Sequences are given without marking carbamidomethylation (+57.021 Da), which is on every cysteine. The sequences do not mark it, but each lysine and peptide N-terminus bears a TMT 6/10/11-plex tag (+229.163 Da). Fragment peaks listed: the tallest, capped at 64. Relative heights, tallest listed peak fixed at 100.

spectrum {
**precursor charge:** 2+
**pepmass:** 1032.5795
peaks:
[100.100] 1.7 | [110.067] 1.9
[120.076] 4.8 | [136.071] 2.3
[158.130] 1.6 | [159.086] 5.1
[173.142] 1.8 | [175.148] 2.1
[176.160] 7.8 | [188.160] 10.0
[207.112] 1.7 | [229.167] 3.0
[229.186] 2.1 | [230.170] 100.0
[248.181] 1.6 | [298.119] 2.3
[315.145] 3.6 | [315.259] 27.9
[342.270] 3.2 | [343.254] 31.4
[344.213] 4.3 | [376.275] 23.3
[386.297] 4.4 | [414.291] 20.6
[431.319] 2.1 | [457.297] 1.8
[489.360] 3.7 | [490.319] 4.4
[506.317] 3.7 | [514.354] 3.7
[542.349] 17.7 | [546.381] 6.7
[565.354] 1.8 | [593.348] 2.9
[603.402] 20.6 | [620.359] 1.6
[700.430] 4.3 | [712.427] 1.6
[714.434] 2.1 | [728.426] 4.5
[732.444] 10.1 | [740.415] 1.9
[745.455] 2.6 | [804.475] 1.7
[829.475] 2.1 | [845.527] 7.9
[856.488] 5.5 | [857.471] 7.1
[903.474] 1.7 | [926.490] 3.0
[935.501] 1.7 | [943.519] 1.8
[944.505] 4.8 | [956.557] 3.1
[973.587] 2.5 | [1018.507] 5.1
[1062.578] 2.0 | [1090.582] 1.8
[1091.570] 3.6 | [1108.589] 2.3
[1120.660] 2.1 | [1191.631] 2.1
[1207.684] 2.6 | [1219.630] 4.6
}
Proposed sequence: IAQWQ(+0.98)SFQLEGGLK - 99%
Modified residues: deamidation on Q5
Mass error: -0.6 ppm
Share of listed intensity explained: 76%
Backbone bonds with an ion: 13 of 13
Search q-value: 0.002
Protein: Alpha-2-macroglobulin (A2M, P01023)
Precursor neutral mass: 2063.144 Da
Residues the ladder does not order: none
Peak identities:
tag ion: 230.170
int QW: 315.145
a1: 315.259
b1: 343.254
y1: 376.275
a2: 386.297
b2: 414.291
y2: 489.360
a3: 514.354
b3: 542.349
y3: 546.381
y4: 603.402
a4: 700.430
y5-H2O: 714.434
b4: 728.426
y5: 732.444
a5: 829.475
y6: 845.527
b5: 857.471
b6-H2O: 926.490
b6: 944.505
y7-NH3: 956.557
y7: 973.587
b7: 1091.570
y8: 1120.660
a8: 1191.631
y9: 1207.684
b8: 1219.630

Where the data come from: The material is from Homo sapiens. Conditions of this sample: material: secretome (cell culture supernatant). The peptides come from proteins digested with trypsin. The instrument was Q Exactive.